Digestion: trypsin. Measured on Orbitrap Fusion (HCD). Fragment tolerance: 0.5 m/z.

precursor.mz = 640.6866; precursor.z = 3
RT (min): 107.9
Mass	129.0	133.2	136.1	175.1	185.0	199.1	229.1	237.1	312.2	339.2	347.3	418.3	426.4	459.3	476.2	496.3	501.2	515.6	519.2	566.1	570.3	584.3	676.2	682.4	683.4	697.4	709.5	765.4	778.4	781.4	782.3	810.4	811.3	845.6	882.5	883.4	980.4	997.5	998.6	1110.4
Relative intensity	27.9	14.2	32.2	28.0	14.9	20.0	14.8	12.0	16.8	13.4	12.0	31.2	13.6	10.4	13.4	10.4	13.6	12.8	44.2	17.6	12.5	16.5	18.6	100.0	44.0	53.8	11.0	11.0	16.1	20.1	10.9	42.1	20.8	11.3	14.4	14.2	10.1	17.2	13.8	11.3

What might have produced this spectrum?
SPQLSAIIIDTVYTAATR [0.99]

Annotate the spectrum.
  175.1 y1+
  347.3 y3+
  418.3 y4+
  519.2 y5+
  682.4 y6+
  781.4 y7+
  882.5 y8+
  997.5 y9+
  185.0 b2+
  426.4 b4+
  584.3 b6+
  697.4 b7+
  810.4 b8+
  570.3 b11++
  501.2 y5-H2O+
  496.3 b5-NH3+
  136.1 immonium Y
  683.4 y6+ M+1
  782.3 y7+ M+1
  811.3 b8+ M+1
  998.6 y9+ M+1

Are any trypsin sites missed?
There are none.

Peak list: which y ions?
y1, y3, y4, y5, y6, y7, y8 and y9.

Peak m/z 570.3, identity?
m/z 570.3 is labelled b11++, which refers to the first 11 residues (SPQLSAIIIDT), charge 2+.